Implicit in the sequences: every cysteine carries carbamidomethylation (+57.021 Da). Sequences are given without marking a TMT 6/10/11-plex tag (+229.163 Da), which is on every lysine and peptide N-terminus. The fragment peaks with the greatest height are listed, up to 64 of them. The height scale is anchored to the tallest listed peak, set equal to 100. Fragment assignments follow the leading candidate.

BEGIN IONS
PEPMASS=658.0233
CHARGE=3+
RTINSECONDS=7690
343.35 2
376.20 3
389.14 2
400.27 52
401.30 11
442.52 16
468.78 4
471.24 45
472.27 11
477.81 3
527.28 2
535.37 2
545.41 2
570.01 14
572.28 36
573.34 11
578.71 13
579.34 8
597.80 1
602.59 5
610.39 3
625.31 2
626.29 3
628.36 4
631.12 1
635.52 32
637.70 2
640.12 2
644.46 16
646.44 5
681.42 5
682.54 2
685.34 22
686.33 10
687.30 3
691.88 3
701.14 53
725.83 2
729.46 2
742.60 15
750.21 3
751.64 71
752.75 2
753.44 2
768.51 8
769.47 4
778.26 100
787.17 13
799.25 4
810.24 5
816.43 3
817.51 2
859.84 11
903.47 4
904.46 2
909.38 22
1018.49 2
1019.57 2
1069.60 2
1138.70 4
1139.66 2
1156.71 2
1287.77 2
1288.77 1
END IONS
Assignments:
y(3): 400.27
y(4): 471.24
y(5): 572.28
y(6): 685.34
y(7): 816.43
y(8): 903.47
y(9): 1018.49
y(11)^2+: 646.44
b(4): 610.39
b(5): 681.42
b(6): 768.51
b(8): 1069.60
b(8)^2+: 535.37
b(9)^2+: 578.71
b(10): 1287.77
b(10)^2+: 644.46
b(11)^2+: 701.14
b(12)^2+: 751.64
b(13)^2+: 787.17
b(9)-18^2+: 570.01
b(10)-18^2+: 635.52
b(11)-18^2+: 691.88
b(12)-18^2+: 742.60
y(3) isotope: 401.30
y(4) isotope: 472.27
y(5) isotope: 573.34
b(5) isotope: 682.54
y(6) isotope: 686.33
b(6) isotope: 769.47
y(8) isotope: 904.46
b(10) isotope: 1288.77
Proposed sequence: LVPAASWDSMITAPQR
Reliability: firm, 99%
Lower-ranked matches: none in contention
Mods: only the fixed ones | Calculated monoisotopic mass: 1971.0451 Da | Precursor mass error: +1.5 ppm | Intensity explained: 67% | Protein: Pollen coat oleosin-glycine rich protein (PAPYR_2885, A0ABQ8USG3) | Location: 92-107 | Taxon: Paratrimastix pyriformis | Precursor neutral mass: 1971.048 Da | Order taken from the database: L1-A4, P14-R16

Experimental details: Sample origin: Paratrimastix pyriformis. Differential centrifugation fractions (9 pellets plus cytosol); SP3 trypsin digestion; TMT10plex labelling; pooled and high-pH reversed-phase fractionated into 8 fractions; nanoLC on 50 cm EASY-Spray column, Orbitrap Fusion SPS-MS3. Recorded for this sample: material: cells; tmt channels: differential centrifugation subcellular fractions (LOPIT). Proteins were proteolysed with trypsin. Instrument: Orbitrap Fusion; fragmentation: CID. Fragment m/z values are accurate only to about 0.5.